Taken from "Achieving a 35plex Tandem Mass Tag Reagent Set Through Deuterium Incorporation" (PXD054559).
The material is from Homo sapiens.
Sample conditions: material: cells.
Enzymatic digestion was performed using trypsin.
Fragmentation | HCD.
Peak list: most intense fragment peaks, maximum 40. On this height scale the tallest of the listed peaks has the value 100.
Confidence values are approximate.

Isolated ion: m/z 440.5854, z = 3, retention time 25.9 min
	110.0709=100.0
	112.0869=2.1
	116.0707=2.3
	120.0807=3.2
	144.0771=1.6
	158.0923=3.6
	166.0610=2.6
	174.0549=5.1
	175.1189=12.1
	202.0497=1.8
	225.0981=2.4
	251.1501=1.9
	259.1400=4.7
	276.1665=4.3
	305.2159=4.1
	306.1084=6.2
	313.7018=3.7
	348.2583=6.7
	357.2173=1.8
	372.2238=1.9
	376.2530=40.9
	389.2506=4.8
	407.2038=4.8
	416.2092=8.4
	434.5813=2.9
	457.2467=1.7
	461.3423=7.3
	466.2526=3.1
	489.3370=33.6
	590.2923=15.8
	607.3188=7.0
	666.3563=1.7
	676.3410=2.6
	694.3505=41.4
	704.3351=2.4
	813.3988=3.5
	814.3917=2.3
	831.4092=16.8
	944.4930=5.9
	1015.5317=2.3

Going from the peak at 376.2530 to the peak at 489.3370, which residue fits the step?
The gap comes to 113.0840. The residue that fits is leucine or isoleucine (L/I), residue mass 113.0841.

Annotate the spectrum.
| m/z | ion |
|---|---|
| 175.12 | y1 +R |
| 276.17 | y2 +T |
| 389.25 | y3 +L |
| 607.32 | y4 +W[+31.9898] |
| 694.35 | y5 +S |
| 831.41 | y6 +H |
| 416.21 | y6 2+ |
| 944.49 | y7 +I |
| 376.25 | b1 +[+304.2071]-A |
| 489.34 | b2 +I |
| 313.70 | b3 2+ +H |
| 357.22 | b4 2+ +S |
| 466.25 | b5 2+ +W[+31.9898] |
| 158.09 | y1-NH3 |
| 259.14 | y2-NH3 |
| 372.22 | y3-NH3 |
| 590.29 | y4-NH3 |
| 676.34 | y5-H2O |
| 813.40 | y6-H2O |
| 814.39 | y6-NH3 |
| 407.20 | y6-H2O 2+ |
| 457.25 | b5-H2O 2+ |
| 348.26 | a1 |
| 461.34 | a2 |
| 434.58 | p-H2O 3+ |
| 225.10 | internal HS |
| 251.15 | internal IH |
| 306.11 | internal SW[+31.9898] |
| 110.07 | immonium H |
| 112.09 | immonium R-NH3 |
| 305.22 | intact tag |

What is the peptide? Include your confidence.
[+304.2071]-AIHSW[+31.9898]LTR, probability 90%

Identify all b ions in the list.
b1, b2, b3, b4 and b5.

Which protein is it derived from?
Proteasome subunit beta type-4 (PSMB4, P28070), residues 132 to 139.

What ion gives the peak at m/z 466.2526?
For m/z 466.2526, the assignment is b5 2+: the first 5 residues (AIHSW), charge 2+.